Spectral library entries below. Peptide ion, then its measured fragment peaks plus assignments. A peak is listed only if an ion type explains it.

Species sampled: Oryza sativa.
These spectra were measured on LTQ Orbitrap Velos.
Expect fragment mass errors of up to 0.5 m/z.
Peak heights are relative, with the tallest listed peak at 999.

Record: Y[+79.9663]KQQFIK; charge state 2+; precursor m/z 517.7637
372.30 291 b2
482.28 166 b3-H2O
663.48 999 y5
791.48 917 y6
792.55 159 y6 13C
Confidence: 85%

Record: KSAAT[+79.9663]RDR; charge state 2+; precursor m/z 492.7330
101.07 322 a1
175.12 448 y1
199.18 278 b2-NH3
216.10 565 b2
446.12 454 y3
627.35 128 y4
698.32 136 y5
751.36 128 y6-H2O
769.37 999 y6
770.37 285 y6 13C
810.37 296 b7
838.35 208 y7-H2O
Confidence: 98%